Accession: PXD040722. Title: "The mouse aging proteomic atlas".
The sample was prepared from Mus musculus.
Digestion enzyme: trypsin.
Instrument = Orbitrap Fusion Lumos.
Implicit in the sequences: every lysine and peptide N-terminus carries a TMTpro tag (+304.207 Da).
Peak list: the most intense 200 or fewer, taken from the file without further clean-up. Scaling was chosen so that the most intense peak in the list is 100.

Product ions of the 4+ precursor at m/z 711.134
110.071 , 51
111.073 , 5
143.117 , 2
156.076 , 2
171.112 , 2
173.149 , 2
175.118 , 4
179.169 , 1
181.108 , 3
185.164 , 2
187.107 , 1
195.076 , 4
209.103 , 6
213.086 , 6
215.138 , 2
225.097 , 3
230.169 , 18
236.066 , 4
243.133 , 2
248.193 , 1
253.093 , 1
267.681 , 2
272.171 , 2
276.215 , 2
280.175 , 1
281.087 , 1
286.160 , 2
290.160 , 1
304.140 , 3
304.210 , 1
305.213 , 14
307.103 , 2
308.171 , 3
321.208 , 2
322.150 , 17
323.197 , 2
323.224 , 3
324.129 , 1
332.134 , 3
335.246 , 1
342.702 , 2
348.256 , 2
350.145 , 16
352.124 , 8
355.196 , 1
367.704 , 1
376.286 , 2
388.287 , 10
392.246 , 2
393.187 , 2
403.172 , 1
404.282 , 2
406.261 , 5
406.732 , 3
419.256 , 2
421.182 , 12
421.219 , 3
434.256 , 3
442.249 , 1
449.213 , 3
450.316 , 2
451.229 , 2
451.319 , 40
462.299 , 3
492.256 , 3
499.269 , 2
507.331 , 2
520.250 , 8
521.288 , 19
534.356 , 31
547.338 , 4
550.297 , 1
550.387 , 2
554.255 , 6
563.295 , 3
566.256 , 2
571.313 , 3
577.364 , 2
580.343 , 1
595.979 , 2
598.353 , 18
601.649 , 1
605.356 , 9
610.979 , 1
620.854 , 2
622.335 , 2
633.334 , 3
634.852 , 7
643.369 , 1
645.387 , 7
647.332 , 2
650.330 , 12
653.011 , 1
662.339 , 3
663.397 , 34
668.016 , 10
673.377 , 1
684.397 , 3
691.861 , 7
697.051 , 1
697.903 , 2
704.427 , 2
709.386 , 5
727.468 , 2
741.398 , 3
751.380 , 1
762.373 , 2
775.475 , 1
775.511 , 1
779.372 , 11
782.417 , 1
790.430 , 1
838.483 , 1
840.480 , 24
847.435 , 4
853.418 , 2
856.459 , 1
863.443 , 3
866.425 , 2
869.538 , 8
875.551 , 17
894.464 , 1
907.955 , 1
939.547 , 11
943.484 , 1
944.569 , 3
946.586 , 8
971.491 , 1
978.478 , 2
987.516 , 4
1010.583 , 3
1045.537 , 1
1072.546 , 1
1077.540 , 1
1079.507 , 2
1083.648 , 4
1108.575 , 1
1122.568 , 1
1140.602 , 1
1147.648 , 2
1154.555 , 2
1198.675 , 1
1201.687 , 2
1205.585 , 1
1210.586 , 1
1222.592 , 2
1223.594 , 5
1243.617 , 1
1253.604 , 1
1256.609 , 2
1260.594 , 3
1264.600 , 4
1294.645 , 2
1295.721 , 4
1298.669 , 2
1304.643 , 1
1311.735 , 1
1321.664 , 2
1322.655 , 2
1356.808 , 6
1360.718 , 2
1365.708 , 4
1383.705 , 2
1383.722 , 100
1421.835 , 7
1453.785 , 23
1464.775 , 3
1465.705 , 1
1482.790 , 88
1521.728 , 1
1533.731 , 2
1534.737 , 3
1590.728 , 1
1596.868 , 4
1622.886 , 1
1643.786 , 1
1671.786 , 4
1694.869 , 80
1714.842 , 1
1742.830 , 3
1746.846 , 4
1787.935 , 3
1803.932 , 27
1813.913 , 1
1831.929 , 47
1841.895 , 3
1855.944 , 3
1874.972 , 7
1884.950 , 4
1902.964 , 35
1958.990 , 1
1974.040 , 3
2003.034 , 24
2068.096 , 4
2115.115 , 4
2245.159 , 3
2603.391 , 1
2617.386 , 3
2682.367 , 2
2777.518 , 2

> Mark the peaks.
  451.319 y1
  598.353 y2
  840.480 y4
  939.547 y5
  1010.583 y6
  1147.648 y7
  406.261 b1
  521.288 b2
  650.330 b3
  779.372 b4
  634.852 b6^2
  1383.722 b7
  1482.790 b8
  790.430 b9^2
  1694.869 b10
  1831.929 b11
  1902.964 b12
  668.016 b13^3
  2115.115 b14
  534.356 y2-64
  580.343 y2-18
  663.397 y3-64
  709.386 y3-18
  355.196 y3-18^2
  875.551 y5-64
  946.586 y6-64
  1083.648 y7-64
  1198.675 y8-64
  1295.721 y9-64
  1365.708 b7-18
  1464.775 b8-18
  1813.913 b11-18
  907.955 b11-17^2
  1884.950 b12-18
  622.335 a3
  751.380 a4
  1803.932 a11
  1874.972 a12
  143.117 int(AV-28)
  171.112 int(AV)
  181.108 int(HA-28)
  209.103 int(HA)
  213.086 int(PD)
  215.138 int(LE-28)
  225.097 int(DH-28)
  243.133 int(LE)
  253.093 int(DH)
  308.171 int(HAV)
  324.129 int(DHA)
  350.145 int(PDH)
  421.182 int(PDHA)
  449.213 int(VPDH)
  520.250 int(PDHAV)
  605.356 int(GKD)
  633.334 int(PDHAVL)
  704.427 int(GKDV)
  110.071 imm H
  305.213 intact tag
  111.073 imm H 13C

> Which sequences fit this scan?
TDEEGKDVPDHAVLEM[+15.9949]K (confidence 99%)

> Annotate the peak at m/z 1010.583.
m/z 1010.583, ion y6, the last 6 residues (AVLEMK), charge 1+.

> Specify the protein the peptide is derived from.
Heterogeneous nuclear ribonucleoprotein U-like protein 1 (Hnrnpul1, Q8VDM6), residues 547 to 563.

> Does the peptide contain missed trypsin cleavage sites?
Total missed: 1 (after K6).